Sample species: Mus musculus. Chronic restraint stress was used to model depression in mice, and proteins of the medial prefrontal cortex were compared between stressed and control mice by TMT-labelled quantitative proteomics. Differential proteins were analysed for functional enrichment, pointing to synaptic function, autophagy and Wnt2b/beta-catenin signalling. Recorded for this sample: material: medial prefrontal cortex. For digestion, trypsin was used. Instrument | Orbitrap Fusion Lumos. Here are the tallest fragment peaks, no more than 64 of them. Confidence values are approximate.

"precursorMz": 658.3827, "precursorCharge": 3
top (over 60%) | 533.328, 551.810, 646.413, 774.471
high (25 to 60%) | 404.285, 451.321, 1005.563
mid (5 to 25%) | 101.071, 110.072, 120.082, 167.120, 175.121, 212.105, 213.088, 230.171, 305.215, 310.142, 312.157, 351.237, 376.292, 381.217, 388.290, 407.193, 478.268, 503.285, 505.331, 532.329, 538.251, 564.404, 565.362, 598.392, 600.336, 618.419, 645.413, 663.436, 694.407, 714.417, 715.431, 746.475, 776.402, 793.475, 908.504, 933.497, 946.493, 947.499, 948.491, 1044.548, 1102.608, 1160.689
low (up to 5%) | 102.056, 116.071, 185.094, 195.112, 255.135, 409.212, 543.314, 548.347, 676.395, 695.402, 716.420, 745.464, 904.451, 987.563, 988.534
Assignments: 451.321 y1 +K(+304.21), 565.362 y2 +N, 694.407 y3 +E, 793.475 y4 +V, 908.504 y5 +D, 1005.563 y6 +P, 503.285 y6++, 1102.608 y7 +P, 551.810 y7++, 600.336 y8++ +P, 404.285 b1 +(+304.21)-V, 533.328 b2 +E, 646.413 b3 +L, 774.471 b4 +Q, 676.395 y3-H2O, 988.534 y6-NH3, 376.292 a1, 505.331 a2, 618.419 a3, 746.475 a4, 167.120 internal-PP-CO, 185.094 internal-PD-CO, 195.112 internal-PP, 213.088 internal-PD, 310.142 internal-PPD, 312.157 internal-PDV, 407.193 internal-PPPD, 409.212 internal-PPDV, 538.251 internal-PPDVE, 101.071 immonium Q, 102.056 immonium E, 305.215 tag ion
Best match: (+304.21)-VELQPPPDVENK(+304.21) (confidence 99%)
Molecular formula: C76[13C]14H147N17[15N]4O27 | Share of listed intensity explained: 73% | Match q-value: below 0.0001 | Species: Mus musculus | Measured neutral mass: 1972.126 Da | Order not fixed by the main ion series: none